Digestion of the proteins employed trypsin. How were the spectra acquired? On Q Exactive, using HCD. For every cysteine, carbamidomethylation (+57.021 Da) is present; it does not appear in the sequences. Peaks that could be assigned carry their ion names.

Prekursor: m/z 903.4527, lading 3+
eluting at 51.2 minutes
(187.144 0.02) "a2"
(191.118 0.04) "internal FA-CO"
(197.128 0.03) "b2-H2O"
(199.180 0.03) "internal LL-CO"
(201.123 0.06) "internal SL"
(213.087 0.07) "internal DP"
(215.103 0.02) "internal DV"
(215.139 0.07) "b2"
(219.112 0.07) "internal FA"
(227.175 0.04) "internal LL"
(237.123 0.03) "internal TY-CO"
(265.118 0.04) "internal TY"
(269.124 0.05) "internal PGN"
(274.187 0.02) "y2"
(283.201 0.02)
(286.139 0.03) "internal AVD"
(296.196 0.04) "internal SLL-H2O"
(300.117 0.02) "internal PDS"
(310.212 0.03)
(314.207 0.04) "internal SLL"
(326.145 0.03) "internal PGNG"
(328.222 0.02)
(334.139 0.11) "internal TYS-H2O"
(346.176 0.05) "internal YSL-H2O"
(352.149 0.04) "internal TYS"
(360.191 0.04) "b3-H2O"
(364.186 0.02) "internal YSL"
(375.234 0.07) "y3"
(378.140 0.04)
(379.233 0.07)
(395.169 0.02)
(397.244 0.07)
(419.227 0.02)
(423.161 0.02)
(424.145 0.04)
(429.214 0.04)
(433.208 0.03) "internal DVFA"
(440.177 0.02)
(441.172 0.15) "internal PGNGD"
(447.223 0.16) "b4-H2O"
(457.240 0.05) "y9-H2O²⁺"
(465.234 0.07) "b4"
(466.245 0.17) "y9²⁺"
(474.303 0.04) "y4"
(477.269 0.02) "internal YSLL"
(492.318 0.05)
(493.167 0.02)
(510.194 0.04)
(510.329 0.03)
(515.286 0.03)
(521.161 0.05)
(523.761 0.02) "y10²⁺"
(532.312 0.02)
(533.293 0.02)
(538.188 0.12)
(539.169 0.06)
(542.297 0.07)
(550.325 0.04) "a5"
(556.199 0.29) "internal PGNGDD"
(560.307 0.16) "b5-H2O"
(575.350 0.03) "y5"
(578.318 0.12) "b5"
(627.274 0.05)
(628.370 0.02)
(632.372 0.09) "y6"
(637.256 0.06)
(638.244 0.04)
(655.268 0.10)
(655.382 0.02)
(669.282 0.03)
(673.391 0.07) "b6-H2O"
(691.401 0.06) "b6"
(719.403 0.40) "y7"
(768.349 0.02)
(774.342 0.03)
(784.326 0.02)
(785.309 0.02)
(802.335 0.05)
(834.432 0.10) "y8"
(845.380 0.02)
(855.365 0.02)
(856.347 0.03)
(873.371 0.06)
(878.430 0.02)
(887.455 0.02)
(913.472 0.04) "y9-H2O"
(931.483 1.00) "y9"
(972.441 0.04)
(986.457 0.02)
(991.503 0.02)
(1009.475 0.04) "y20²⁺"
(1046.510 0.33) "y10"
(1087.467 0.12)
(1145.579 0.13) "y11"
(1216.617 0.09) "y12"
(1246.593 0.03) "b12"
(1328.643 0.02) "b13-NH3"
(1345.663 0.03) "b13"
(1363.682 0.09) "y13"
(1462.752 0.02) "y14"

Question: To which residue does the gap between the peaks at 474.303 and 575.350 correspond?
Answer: The distance between the peaks is 101.047, which fits the residue mass of threonine (T), 101.048.

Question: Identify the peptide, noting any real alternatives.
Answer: ITYSLLPGNGDDVFAVDPDSGTVTVR
P(correct): 0.99

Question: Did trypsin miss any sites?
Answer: There are none.